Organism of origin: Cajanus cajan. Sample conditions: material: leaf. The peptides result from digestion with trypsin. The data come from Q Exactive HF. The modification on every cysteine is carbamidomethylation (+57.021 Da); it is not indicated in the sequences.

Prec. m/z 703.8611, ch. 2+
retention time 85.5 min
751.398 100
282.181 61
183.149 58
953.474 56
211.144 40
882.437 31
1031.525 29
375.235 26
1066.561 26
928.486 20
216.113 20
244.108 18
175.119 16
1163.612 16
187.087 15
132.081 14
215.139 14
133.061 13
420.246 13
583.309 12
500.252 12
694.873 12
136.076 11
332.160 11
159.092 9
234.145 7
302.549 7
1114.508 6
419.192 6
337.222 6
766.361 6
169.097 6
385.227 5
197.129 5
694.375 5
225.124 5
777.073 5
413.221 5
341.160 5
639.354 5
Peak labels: 234.145 is y_2 | 420.246 is y_4 | 583.309 is y_5 | 751.398 is y_7 | 882.437 is y_8 | 953.474 is y_9 | 1066.561 is y_10 | 1163.612 is y_11 | 244.108 is b_2 | 341.160 is b_3 | 216.113 is a_2 | 169.097 is int(PA) | 183.149 is int(PL-CO) | 211.144 is int(PL) | 282.181 is int(PLA) | 332.160 is int(PAY) | 413.221 is int(PLAM) | 419.192 is int(PAYS) | 136.076 is imm. Y | 159.092 is imm. W
Suggested sequence: GWPLAMPAYSVSK [99%]
PTMs: none; Elemental formula: C66H99N15O17S; Calculated mass: 1405.7064 Da; Cleavages seen: 8 of 12; Protein match: Short-chain dehydrogenase/reductase (KK1_008611, A0A151TQW9); Position in protein: 232-244; Protein's organism: Cajanus cajan; Measured neutral mass: 1405.708 Da; Order taken from the database: G1-W2, P7-A8, S10-V11, S12-K13